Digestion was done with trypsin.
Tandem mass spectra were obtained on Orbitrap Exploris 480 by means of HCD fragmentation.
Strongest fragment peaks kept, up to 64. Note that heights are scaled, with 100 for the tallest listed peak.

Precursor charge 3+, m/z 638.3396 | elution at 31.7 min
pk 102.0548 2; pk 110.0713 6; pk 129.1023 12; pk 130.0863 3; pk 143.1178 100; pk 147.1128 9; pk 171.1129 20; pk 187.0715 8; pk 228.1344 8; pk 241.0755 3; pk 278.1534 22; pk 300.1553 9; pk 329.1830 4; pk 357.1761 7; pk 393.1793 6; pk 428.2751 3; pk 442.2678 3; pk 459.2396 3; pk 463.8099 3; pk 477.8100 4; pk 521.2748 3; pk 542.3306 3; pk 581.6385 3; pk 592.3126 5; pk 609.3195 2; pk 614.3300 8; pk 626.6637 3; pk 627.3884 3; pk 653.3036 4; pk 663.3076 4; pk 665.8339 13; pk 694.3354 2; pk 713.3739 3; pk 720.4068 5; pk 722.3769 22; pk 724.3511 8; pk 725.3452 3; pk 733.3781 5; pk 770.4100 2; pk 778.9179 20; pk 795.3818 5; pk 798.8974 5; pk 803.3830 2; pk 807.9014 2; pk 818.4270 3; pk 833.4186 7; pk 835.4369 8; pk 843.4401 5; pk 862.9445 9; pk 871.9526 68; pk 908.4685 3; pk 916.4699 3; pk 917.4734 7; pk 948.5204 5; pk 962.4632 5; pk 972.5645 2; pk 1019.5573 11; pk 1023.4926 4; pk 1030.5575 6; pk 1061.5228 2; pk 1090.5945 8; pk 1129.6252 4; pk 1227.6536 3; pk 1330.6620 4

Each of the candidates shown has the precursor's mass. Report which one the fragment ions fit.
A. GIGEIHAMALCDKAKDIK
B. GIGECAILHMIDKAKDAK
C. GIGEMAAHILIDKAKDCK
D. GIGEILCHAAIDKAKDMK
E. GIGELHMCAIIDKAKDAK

D.

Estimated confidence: 99%
Assigned peaks: 102.0548 = imm(E) | 110.0713 = imm(H) | 129.1023 = y1-H2O | 130.0863 = y1-NH3 | 143.1178 = a2 | 147.1128 = y1 | 171.1129 = b2 | 187.0715 = int. GE | 228.1344 = b3 | 241.0755 = int. CH | 278.1534 = y2 | 300.1553 = int. IGE | 329.1830 = a4 | 357.1761 = b4 | 393.1793 = y3 | 521.2748 = y4 | 581.6385 = y16(3+) | 592.3126 = y5 | 614.3300 = y11(2+) | 665.8339 = y12(2+) | 713.3739 = y13-H2O(2+) | 720.4068 = y6 | 722.3769 = y13(2+) | 770.4100 = y14-NH3(2+) | 778.9179 = y14(2+) | 818.4270 = b16(2+) | 835.4369 = y7 | 843.4401 = y15(2+) | 862.9445 = y16-H2O(2+) | 871.9526 = y16(2+) | 948.5204 = y8 | 1019.5573 = y9 | 1090.5945 = y10 | 1227.6536 = y11 | 1330.6620 = y12